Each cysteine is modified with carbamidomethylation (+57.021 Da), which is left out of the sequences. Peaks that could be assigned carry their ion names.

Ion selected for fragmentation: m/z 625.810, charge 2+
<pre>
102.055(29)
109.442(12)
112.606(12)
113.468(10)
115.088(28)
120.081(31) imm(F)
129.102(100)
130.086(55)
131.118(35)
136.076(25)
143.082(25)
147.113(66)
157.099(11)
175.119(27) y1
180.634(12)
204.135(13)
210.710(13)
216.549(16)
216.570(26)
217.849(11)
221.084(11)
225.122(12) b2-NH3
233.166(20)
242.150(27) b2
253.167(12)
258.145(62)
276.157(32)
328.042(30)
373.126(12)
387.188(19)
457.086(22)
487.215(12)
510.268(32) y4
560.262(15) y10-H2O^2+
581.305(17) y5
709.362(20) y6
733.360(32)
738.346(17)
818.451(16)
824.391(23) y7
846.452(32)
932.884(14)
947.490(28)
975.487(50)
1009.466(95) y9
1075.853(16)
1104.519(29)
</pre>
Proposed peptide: IQGQDQASTFR
Certainty: firm, 99%
PTMs: none
Chemical formula: C52H83N17O19
Intensity explained: 24%
Bond coverage: 6 of 10
Source protein: Uncharacterized protein (H312_02115, A0A059EZL7)
Taxon: Anncaliia algerae
Neutral mass: 1249.605 Da
Order not fixed by the main ion series: I1-Q2, G3-Q4, S8-F10

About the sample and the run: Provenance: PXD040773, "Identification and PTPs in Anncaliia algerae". Species of origin: Anncaliia algerae. The study sought new polar tube proteins of the microsporidian Anncaliia algerae. Polar tubes were purified from germinated spores, and their proteins were extracted in three ways (total extract, SDS extract, and sequential SDS then DTT extract) and identified by LC-MS/MS. Experimental condition: material: purified polar tubes from germinated spores; extract: total extract: 2.5% SDS with 100 mM DTT. The digest was prepared with trypsin. Fragmentation: HCD; instrument: Q Exactive HF.